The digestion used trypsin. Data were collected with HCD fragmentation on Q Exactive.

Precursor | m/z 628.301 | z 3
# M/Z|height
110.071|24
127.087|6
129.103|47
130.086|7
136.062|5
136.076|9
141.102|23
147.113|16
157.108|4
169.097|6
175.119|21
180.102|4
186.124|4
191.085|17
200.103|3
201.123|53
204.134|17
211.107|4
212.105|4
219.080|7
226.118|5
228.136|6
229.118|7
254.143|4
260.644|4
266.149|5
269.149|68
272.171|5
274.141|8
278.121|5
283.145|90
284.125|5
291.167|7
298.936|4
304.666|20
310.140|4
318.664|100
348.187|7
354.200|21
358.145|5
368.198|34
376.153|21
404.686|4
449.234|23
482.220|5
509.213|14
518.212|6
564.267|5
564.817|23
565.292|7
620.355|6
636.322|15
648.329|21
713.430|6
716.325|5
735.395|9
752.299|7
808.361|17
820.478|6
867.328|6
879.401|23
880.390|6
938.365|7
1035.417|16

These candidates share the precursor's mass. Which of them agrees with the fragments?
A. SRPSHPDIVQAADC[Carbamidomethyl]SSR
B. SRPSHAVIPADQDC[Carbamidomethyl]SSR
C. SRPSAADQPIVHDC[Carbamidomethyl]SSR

Candidate B: SRPSHAVIPADQDC[Carbamidomethyl]SSR.

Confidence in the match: almost certain
Fragment annotation:
- 175.119: y1
- 509.213: y4
- 752.299: y6
- 867.328: y7
- 938.365: y8
- 1035.417: y9
- 518.212: y9++
- 283.145: b5++
- 636.322: b6
- 318.664: b6++
- 735.395: b7
- 368.198: b7++
- 157.108: y1-H2O
- 274.141: b5-H2O++
- 284.125: int PAD
- 110.071: H immonium